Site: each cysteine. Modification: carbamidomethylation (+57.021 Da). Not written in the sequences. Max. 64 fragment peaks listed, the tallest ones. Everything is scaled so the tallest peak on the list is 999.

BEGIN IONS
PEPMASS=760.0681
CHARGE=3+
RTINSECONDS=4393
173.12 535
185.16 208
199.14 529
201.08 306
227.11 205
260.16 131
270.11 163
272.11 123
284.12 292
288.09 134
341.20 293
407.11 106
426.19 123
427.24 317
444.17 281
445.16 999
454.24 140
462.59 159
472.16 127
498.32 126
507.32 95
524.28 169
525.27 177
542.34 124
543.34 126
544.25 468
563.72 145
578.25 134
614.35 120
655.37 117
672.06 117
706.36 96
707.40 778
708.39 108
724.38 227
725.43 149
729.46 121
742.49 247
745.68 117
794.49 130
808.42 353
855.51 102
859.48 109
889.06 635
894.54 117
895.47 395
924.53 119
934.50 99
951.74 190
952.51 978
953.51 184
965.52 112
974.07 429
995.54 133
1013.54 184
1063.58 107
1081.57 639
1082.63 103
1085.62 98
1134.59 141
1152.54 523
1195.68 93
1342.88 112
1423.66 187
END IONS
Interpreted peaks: 173.12 -> a2; 185.16 -> y1; 201.08 -> b2; 260.16 -> a3; 270.11 -> b3-H2O; 288.09 -> b3; 341.20 -> b4-H2O; 427.24 -> y3-H2O; 445.16 -> y3; 454.24 -> b5-H2O; 498.32 -> b11-H2O++; 507.32 -> b11++; 544.25 -> y4; 563.72 -> b12++; 707.40 -> y5; 708.39 -> y5 M+1; 724.38 -> b8-H2O; 742.49 -> b8; 808.42 -> y6; 855.51 -> b9; 895.47 -> y7; 924.53 -> b10-H2O; 934.50 -> y8-H2O; 952.51 -> y8; 953.51 -> y8 M+1; 995.54 -> b11-H2O; 1013.54 -> b11; 1063.58 -> y9-H2O; 1081.57 -> y9; 1082.63 -> y9 M+1; 1134.59 -> y10-H2O; 1152.54 -> y10; 1423.66 -> y13
ID: SLSALGNVISALAEGSTYVPYR[+10.0083] (firm)
Mods: a heavy SILAC label on R22; Mass error: -2.4 ppm; Bonds covered: 14 of 21; Order taken from the database: S1-L2, A4-V8, S10-A11, P20-Y21

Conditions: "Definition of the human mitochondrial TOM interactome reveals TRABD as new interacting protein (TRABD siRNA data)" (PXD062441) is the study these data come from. Biological source: Homo sapiens. Recorded for this sample: strain: HEK293 Flp-In T-REx; material: whole cell lysate; medium: SILAC DMEM high glucose with 10% dialyzed FBS; time: 72 h after siRNA transfection; silac mix: TRABD siRNA versus non-targeting siRNA. Digestion enzyme: trypsin. Spectra were recorded on Orbitrap Ascend using HCD fragmentation. MS2 resolution: low (0.5 m/z tolerance).